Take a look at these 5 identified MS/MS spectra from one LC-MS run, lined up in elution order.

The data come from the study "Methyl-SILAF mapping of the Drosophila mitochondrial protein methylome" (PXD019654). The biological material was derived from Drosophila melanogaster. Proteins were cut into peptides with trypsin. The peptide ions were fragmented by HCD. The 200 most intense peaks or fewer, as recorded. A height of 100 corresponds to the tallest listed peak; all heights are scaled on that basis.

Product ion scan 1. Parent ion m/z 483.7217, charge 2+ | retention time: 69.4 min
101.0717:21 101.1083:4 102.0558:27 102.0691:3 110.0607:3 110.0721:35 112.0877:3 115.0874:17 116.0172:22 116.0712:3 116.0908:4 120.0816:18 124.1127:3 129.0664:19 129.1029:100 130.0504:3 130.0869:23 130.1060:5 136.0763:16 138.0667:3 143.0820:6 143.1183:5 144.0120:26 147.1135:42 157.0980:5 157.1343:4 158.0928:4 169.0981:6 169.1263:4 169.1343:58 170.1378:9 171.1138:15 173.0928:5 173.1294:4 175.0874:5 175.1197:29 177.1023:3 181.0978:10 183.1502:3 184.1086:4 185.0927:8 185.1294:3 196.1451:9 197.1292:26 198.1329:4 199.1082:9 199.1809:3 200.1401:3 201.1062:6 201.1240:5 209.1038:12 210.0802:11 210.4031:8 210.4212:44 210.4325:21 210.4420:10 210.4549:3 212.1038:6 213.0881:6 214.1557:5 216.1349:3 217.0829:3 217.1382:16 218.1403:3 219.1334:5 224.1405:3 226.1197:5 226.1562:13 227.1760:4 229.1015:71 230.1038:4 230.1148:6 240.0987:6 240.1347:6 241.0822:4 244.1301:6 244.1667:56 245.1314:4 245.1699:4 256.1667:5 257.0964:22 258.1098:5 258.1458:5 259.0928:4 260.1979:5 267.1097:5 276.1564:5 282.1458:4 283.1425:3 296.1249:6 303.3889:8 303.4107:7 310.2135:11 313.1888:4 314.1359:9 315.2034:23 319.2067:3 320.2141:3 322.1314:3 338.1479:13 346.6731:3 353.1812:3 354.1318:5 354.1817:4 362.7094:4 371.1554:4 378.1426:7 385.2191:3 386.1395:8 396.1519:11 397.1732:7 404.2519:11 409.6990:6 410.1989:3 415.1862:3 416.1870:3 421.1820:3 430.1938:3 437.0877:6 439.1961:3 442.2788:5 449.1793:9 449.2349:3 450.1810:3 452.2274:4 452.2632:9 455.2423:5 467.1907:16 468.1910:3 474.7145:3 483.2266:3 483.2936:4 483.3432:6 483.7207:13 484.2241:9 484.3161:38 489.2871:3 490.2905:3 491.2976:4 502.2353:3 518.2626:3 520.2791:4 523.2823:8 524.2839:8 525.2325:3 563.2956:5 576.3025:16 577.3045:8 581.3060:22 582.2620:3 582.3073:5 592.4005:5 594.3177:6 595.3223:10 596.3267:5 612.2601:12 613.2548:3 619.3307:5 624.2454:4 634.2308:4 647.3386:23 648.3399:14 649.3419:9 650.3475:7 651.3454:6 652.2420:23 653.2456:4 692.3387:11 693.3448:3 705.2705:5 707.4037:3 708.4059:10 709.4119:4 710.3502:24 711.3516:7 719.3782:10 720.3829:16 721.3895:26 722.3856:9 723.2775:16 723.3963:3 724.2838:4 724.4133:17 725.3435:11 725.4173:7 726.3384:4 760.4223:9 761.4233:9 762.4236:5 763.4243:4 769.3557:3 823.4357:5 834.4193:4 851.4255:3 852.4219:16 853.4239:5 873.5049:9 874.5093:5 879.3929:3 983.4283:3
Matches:
1) C(+39.99)LEEHAPK, probability 0.90
Calculated monoisotopic mass: 965.4277 Da; From protein: GH09380p1 (Dmel\CG42376, B7Z107); Protein positions: 22-29
Marked peaks: {"129.1029": "y1-H2O", "229.1015": "a2", "244.1667": "y2", "147.1135": "y1", "110.0721": "immonium H", "102.0558": "immonium E", "710.3502": "y6", "652.2420": "b5", "315.2034": "y3", "130.0869": "y1-NH3", "257.0964": "b2", "581.3060": "y5", "116.0172": "a1", "723.2775": "b6", "467.1907": "int EEHA", "483.7207": "parent(2+)", "226.1562": "y2-H2O", "338.1479": "int EHA", "396.1519": "int EEH", "692.3387": "y6-H2O", "452.2632": "y4", "484.2241": "parent(2+) M+1", "386.1395": "b3", "378.1426": "int EEH-H2O", "711.3516": "y6 M+1", "130.1060": "y1-H2O M+1", "582.3073": "y5 M+1", "823.4357": "y7", "705.2705": "b6-H2O", "563.2956": "y5-H2O", "653.2456": "b5 M+1", "624.2454": "a5", "245.1699": "y2 M+1", "724.2838": "b6 M+1", "101.1083": "immonium K", "230.1038": "a2 M+1", "634.2308": "b5-H2O", "468.1910": "int EEHA M+1", "346.6731": "y6-H2O(2+)", "474.7145": "parent-H2O(2+)", "693.3448": "y6-H2O M+1"}

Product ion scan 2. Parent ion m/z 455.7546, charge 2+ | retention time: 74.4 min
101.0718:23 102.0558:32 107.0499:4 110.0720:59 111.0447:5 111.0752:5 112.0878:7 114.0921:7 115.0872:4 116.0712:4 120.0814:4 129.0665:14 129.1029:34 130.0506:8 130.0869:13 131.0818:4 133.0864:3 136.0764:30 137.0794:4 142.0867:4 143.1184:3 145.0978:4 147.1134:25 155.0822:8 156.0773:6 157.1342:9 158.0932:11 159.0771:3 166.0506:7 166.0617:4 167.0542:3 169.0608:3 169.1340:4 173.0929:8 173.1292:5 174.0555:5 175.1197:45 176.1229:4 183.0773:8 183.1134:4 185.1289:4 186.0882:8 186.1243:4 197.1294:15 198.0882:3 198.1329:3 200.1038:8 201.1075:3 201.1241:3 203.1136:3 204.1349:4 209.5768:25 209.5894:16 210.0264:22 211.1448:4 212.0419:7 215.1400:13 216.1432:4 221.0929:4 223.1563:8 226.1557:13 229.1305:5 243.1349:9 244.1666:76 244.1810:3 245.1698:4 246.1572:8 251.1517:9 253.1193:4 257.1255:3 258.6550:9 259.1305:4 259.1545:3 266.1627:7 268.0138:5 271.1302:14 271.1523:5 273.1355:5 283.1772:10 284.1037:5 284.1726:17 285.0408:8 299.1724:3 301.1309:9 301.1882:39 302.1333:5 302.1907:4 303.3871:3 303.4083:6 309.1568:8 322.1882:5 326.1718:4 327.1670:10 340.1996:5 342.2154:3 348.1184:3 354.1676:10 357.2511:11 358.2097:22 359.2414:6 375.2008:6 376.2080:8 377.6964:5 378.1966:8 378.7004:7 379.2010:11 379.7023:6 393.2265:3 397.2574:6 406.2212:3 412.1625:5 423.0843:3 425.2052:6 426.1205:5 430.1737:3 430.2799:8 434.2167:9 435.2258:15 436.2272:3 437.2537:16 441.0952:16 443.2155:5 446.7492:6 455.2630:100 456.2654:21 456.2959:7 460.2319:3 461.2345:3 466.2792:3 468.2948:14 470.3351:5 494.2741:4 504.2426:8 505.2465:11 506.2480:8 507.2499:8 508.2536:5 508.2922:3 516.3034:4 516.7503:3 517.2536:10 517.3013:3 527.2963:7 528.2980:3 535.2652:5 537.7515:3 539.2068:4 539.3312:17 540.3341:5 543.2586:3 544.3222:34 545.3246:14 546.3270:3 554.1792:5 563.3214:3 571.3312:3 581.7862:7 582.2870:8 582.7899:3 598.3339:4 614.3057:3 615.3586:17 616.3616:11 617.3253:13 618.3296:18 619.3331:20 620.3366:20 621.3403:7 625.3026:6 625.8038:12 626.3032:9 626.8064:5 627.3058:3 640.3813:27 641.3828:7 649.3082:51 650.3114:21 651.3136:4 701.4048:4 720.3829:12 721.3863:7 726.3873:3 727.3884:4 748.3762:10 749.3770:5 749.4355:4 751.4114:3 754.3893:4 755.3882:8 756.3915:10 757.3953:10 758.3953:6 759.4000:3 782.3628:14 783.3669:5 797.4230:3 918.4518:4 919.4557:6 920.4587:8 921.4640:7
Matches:
1) (+27.99)-LETAALHK, probability 0.85
Elemental formula: C40H67N11O13; Calculated monoisotopic mass: 909.4920 Da; From protein: Succinate dehydrogenase [ubiquinone] iron-sulfur subunit, mitochondrial (SdhB, P21914); Protein positions: 290-297
Marked peaks: {"110.0720": "immonium H", "129.1029": "y1-H2O", "102.0558": "immonium E", "640.3813": "y6", "147.1134": "y1", "539.3312": "y5", "284.1726": "y2", "271.1302": "b2", "468.2948": "y4", "130.0869": "y1-NH3", "354.1676": "b3-H2O", "243.1349": "a2", "376.2080": "y7-H2O(2+)", "114.0921": "a1", "641.3828": "y6 M+1", "266.1627": "y2-H2O", "425.2052": "b4-H2O", "397.2574": "y3", "446.7492": "parent-H2O(2+)", "111.0752": "immonium H M+1", "443.2155": "b4", "540.3341": "y5 M+1", "142.0867": "b1", "253.1193": "b2-H2O", "751.4114": "y7-H2O"}

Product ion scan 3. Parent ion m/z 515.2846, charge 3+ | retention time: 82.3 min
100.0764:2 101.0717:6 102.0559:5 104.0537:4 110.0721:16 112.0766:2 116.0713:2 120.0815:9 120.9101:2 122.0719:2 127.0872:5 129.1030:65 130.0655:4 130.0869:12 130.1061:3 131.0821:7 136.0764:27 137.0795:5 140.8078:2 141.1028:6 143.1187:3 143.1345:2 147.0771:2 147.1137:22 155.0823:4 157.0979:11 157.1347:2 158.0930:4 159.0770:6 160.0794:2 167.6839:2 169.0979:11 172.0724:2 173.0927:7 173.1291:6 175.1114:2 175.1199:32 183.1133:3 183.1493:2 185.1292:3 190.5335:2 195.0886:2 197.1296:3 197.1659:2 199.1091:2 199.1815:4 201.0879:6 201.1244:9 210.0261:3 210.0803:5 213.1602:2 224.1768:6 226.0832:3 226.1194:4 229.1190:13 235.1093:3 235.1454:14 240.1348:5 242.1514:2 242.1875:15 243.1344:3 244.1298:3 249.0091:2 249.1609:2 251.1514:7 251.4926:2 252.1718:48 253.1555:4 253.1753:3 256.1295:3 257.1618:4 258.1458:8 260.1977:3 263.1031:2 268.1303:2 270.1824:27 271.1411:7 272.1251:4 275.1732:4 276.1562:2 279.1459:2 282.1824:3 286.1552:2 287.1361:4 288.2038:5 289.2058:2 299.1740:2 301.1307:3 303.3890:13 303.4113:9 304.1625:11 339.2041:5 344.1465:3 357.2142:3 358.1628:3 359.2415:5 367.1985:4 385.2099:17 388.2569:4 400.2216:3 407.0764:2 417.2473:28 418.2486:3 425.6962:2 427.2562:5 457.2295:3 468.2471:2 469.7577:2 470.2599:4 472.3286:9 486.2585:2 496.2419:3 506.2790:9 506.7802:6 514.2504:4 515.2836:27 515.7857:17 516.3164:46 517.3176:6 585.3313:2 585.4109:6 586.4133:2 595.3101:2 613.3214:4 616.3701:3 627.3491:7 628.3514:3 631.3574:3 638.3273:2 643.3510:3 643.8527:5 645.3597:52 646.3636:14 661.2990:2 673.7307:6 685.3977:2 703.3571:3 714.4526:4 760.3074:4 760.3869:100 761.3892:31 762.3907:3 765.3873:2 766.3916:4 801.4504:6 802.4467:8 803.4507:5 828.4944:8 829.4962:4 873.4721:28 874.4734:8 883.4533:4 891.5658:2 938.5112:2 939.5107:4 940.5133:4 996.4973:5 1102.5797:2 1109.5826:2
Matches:
1) TGPAIYHGQLDIQK isolated at M+3, probability 0.90
Elemental formula: C69H109N19O21; Calculated monoisotopic mass: 1539.8045 Da; From protein: Beta-galactosidase (Ect3, Q9VGE7); Protein positions: 544-557
Marked peaks: {"129.1030": "y1-H2O", "136.0764": "immonium Y", "147.1137": "y1", "110.0721": "immonium H", "130.0869": "y1-NH3", "258.1458": "y2-NH3", "802.4467": "y7 M+1", "131.0821": "a2", "801.4504": "y7", "101.0717": "immonium Q", "159.0770": "b2", "643.8527": "y11(2+) M+1", "803.4507": "y7 M+2", "137.0795": "immonium Y M+1", "939.5107": "y8 M+1", "257.1618": "y2-H2O", "940.5133": "y8 M+2", "388.2569": "y3", "470.2599": "y8(2+) M+1", "275.1732": "y2", "256.1295": "b3", "130.1061": "y1-H2O M+1", "643.3510": "y11(2+)", "616.3701": "y5", "938.5112": "y8", "486.2585": "y4-NH3", "469.7577": "y8(2+)", "160.0794": "b2 M+1"}

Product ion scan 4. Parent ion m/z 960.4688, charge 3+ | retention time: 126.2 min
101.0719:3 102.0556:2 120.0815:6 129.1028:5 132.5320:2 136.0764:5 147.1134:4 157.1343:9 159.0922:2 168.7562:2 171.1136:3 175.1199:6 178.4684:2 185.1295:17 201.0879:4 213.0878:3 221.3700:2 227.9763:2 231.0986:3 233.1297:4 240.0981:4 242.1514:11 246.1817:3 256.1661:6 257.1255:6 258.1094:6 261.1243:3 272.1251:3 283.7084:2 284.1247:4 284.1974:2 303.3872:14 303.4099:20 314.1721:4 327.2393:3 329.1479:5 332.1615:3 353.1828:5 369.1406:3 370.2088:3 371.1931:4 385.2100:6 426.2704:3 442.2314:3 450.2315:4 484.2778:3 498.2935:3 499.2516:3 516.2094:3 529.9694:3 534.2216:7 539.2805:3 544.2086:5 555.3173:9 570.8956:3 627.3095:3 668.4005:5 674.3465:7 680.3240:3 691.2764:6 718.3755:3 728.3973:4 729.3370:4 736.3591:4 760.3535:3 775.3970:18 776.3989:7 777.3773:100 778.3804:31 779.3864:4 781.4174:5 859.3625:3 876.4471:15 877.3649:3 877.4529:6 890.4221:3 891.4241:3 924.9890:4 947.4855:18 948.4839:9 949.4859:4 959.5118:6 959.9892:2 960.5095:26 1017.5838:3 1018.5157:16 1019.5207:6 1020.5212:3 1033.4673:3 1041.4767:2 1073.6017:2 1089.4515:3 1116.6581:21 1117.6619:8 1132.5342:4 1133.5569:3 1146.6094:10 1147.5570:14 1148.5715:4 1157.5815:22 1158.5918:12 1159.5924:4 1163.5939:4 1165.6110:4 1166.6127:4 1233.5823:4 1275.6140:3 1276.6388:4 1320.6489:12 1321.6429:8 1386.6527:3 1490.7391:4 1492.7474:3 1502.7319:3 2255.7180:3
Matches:
1) AIAPGEMEFSVTELQQEAAVPTSSTER isolated at M+1, probability 0.98
Elemental formula: C122H196N32O46S; Calculated monoisotopic mass: 2877.3702 Da; From protein: NADPH:adrenodoxin oxidoreductase, mitochondrial (dare, Q9V3T9); Protein positions: 298-324
Marked peaks: {"777.3773": "y7", "778.3804": "y7 M+1", "947.4855": "y9", "185.1295": "b2", "1018.5157": "y10", "876.4471": "y8", "1147.5570": "y11", "242.1514": "int AAV", "157.1343": "a2", "948.4839": "y9 M+1", "385.2100": "int VPTS", "877.4529": "y8 M+1", "256.1661": "b3", "120.0815": "immonium F", "175.1199": "y1", "1019.5207": "y10 M+1", "691.2764": "int PGEMEF", "544.2086": "int PGEME", "353.1828": "int ELQ-H2O", "329.1479": "int QEA", "1132.5342": "b11", "1233.5823": "b12", "371.1931": "int ELQ", "284.1247": "int PGE", "949.4859": "y9 M+2", "779.3864": "y7 M+2", "101.0719": "immonium Q", "1275.6140": "y12", "680.3240": "y6", "1033.4673": "b10", "760.3535": "y7-NH3", "1020.5212": "y10 M+2", "370.2088": "int LQQ", "272.1251": "int EAA", "539.2805": "b6", "499.2516": "int ELQQ", "1386.6527": "y13-NH3", "102.0556": "immonium E"}

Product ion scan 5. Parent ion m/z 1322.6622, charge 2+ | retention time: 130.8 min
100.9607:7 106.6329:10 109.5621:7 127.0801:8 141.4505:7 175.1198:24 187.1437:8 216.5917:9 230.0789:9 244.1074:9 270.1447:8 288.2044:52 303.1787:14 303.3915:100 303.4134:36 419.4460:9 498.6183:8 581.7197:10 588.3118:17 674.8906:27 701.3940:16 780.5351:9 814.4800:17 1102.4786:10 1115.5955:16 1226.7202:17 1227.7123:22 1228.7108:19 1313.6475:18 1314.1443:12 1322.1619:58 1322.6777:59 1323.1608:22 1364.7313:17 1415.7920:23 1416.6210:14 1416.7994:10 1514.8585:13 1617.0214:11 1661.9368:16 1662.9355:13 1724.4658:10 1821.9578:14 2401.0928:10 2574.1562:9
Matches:
1) TIDNDKWENYHLNWLLGQDIR isolated at M+1, probability 0.90
Elemental formula: C119H175N33O36; Calculated monoisotopic mass: 2642.2877 Da
Marked peaks: {"1322.1619": "parent(2+)", "288.2044": "y2", "175.1198": "y1", "1313.6475": "parent-NH3(2+)", "814.4800": "y7", "1364.7313": "y11", "588.3118": "y5", "701.3940": "y6", "1416.6210": "b11", "1314.1443": "parent-NH3(2+) M+1", "187.1437": "a2"}